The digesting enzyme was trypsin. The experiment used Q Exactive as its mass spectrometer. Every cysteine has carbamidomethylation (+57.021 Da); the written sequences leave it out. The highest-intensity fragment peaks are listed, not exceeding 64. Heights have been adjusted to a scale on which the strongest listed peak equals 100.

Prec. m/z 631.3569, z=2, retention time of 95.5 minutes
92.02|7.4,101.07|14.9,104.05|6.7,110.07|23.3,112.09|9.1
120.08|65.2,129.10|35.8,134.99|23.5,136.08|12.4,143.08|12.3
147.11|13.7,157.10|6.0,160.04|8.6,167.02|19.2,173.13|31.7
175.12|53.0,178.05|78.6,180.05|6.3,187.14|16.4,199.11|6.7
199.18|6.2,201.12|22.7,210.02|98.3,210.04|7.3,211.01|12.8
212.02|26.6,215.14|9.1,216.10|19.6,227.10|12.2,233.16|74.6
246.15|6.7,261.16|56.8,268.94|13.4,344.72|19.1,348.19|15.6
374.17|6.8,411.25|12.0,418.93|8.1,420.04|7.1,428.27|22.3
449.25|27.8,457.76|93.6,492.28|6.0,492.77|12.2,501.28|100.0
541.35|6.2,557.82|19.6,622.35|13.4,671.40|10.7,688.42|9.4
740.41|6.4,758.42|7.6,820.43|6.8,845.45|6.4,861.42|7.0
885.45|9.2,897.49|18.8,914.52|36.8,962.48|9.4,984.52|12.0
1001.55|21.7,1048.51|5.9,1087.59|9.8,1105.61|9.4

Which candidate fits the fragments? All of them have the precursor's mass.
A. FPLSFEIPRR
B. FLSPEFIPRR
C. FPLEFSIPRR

Candidate B.

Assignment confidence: almost certain, 99%
Fragment assignments:
* 112.09 = immonium R-NH3
* 120.08 = immonium F
* 173.13 = int LS-CO
* 175.12 = y1
* 199.11 = int PE-CO
* 201.12 = int LS
* 227.10 = int PE
* 233.16 = a2
* 261.16 = b2
* 344.72 = y5²⁺
* 348.19 = b3
* 374.17 = int PEF
* 411.25 = y3-NH3
* 428.27 = y3
* 449.25 = y7-NH3²⁺
* 457.76 = y7²⁺
* 492.28 = y8-H2O²⁺
* 492.77 = y8-NH3²⁺
* 501.28 = y8²⁺
* 541.35 = y4
* 557.82 = y9²⁺
* 622.35 = precursor-H2O²⁺
* 671.40 = y5-NH3
* 688.42 = y5
* 740.41 = int PEFIPR
* 897.49 = y7-NH3
* 914.52 = y7
* 984.52 = y8-NH3
* 1001.55 = y8
* 1087.59 = b9